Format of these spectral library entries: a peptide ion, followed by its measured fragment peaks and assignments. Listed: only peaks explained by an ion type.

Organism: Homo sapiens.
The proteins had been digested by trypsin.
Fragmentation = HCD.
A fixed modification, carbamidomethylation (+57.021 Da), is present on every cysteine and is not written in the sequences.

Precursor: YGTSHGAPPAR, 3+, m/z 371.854
110.071 = 16% "H immonium"
136.076 = 100% "Y immonium"
158.093 = 2% "y1-NH3+"
175.119 = 12% "y1+"
193.097 = 3% "a2+"
195.088 = 4% "int. HG"
197.103 = 5% "int. SH-CO"
220.634 = 5% "y4++"
221.092 = 2% "b2+"
225.098 = 7% "int. SH"
246.156 = 1% "y2+"
266.125 = 2% "int. HGA"
273.619 = 3% "b5++"
282.120 = 2% "int. SHG"
326.182 = 4% "y3-NH3+"
343.209 = 13% "y3+"
353.159 = 2% "int. SHGA"
353.193 = 23% "y7++"
383.167 = 4% "int. GTSH"
387.703 = 2% "y8-H2O++"
396.709 = 6% "y8++"
422.251 = 1% "y4-H2O+"
423.235 = 10% "y4-NH3+"
440.261 = 39% "y4+"
447.232 = 2% "y9++"
466.738 = 4% "y10-H2O++"
475.743 = 11% "y10++"
511.298 = 12% "y5+"
568.320 = 60% "y6+"
705.379 = 7% "y7+"
792.411 = 3% "y8+"
Assignment confidence: secure

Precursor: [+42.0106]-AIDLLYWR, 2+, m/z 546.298
114.055 = 5% "b1+"
136.075 = 4% "Y immonium"
158.092 = 4% "y1-NH3+"
159.091 = 7% "W immonium"
175.119 = 33% "y1+"
199.144 = 3% "a2+"
201.123 = 15% "int. ID-CO"
227.138 = 33% "b2+"
229.118 = 70% "int. ID"
249.160 = 2% "int. LY-CO"
277.155 = 1% "int. LY"
314.170 = 3% "a3+"
322.154 = 4% "int. YW-CO"
342.165 = 69% "b3+"
342.203 = 12% "int. IDL"
344.171 = 17% "y2-NH3+"
350.148 = 4% "int. YW"
361.197 = 31% "y2+"
390.238 = 2% "int. LLY"
427.253 = 9% "a4+"
455.249 = 21% "b4+"
505.264 = 2% "int. DLLY"
507.234 = 9% "y3-NH3+"
524.261 = 94% "y3+"
568.335 = 3% "b5+"
620.319 = 3% "y4-NH3+"
637.344 = 91% "y4+"
733.402 = 1% "y5-NH3+"
750.428 = 62% "y5+"
847.448 = 3% "y6-H2O+"
865.455 = 100% "y6+"
978.538 = 5% "y7+"
Assignment confidence: secure

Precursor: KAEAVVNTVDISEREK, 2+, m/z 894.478
101.108 = 4% "a1+"
129.102 = 30% "y1-H2O+"
182.129 = 5% "b2-H2O+"
183.112 = 4% "b2-NH3+"
200.139 = 12% "b2+"
201.087 = 11% "int. AE"
272.123 = 15% "int. AEA"
300.155 = 11% "int. EAV"
311.171 = 13% "b3-H2O+"
329.181 = 20% "b3+"
371.192 = 14% "int. AEAV"
372.222 = 7% "a4+"
382.208 = 5% "b4-H2O+"
383.191 = 6% "b4-NH3+"
399.223 = 4% "int. EAVV"
400.219 = 25% "b4+"
432.255 = 16% "y3+"
471.292 = 30% "a5+"
481.276 = 7% "b5-H2O+"
499.287 = 55% "b5+"
561.298 = 5% "y4+"
570.360 = 14% "a6+"
598.355 = 37% "b6+"
648.330 = 25% "y5+"
695.372 = 6% "b7-NH3+"
712.398 = 7% "b7+"
730.393 = 4% "y13++"
761.414 = 58% "y6+"
794.910 = 11% "y14++"
813.444 = 5% "b8+"
821.424 = 9% "b15++"
830.429 = 28% "y15++"
859.417 = 4% "y7-NH3+"
876.440 = 34% "y7+"
885.472 = 19% "prec-H2O++"
885.969 = 46% "prec-NH3++"
912.519 = 6% "b9+"
975.509 = 25% "y8+"
1027.540 = 16% "b10+"
1076.556 = 34% "y9+"
1172.589 = 7% "y10-H2O+"
1173.577 = 13% "y10-NH3+"
1190.599 = 85% "y10+"
1271.652 = 6% "y11-H2O+"
1272.643 = 9% "y11-NH3+"
1289.667 = 100% "y11+"
1388.736 = 31% "y12+"
1459.773 = 21% "y13+"
1588.814 = 9% "y14+"
1589.820 = 9% "y14+ isotope"
1659.850 = 8% "y15+"
Assignment confidence: secure

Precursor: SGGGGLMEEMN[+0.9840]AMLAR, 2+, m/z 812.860
175.119 = 38% "y1+"
184.072 = 7% "b3-H2O+"
228.135 = 7% "int. GGL"
246.155 = 24% "y2+"
298.113 = 32% "b5-H2O+"
316.125 = 33% "b5+"
359.243 = 9% "y3+"
401.213 = 51% "a6+"
411.198 = 32% "b6-H2O+"
429.207 = 10% "b6+"
490.277 = 8% "y4+"
561.314 = 56% "y5+"
676.348 = 29% "y6+"
807.385 = 39% "y7+"
936.431 = 59% "y8+"
1047.457 = 12% "y9-H2O+"
1065.464 = 85% "y9+"
1196.509 = 100% "y10+"
1309.599 = 9% "y11+"
Assignment confidence: secure